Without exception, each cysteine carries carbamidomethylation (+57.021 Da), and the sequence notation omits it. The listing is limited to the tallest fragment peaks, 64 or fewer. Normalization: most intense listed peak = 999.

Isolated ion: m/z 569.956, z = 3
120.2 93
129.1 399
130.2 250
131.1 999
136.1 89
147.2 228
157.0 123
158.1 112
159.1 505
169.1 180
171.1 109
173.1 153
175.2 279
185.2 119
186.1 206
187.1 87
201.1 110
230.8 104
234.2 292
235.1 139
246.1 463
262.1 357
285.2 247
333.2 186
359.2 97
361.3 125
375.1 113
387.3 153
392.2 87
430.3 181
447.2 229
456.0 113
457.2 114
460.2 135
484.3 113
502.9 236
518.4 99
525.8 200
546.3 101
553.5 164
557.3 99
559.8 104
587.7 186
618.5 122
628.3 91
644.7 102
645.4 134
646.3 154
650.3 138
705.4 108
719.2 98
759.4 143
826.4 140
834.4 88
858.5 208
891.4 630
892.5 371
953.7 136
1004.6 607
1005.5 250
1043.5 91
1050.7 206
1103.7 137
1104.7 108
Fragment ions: y1 +K at 147.2; y2 +V at 246.1; y3 +D at 361.3; y6 +SEK at 705.4; y7 +E at 834.4; y8 +G at 891.4; y9 +I at 1004.6; y9^2+ at 502.9; y10 +V at 1103.7; y11^2+ +A at 587.7; b2 +SA at 159.1; y1-H2O at 129.1; a2 at 131.1; a4 or y11^3+ at 392.2; imm. F at 120.2; y8 M+1 at 892.5; y9 M+1 at 1005.5; y10 M+1 at 1104.7
Candidates, best first:
1) SANFNAVIGESEKDVK (prob. 0.99)
Modifications: none | Molecular formula: C73H118N20O27 | Theoretical neutral mass: 1706.8475 Da | Matched intensity: 45% | Backbone bonds with an ion: 10 of 15 | Organism: Mycolicibacterium smegmatis | Precursor neutral mass: 1706.846 Da | Order not shown by the fragments: S1-A2, N3-N5, S11-K13

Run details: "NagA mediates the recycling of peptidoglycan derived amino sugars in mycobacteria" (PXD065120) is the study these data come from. Sample origin: Mycolicibacterium smegmatis. Proteolysis: trypsin. The instrument used was Orbitrap Fusion. The fragment scans are low resolution (about ±0.5 m/z).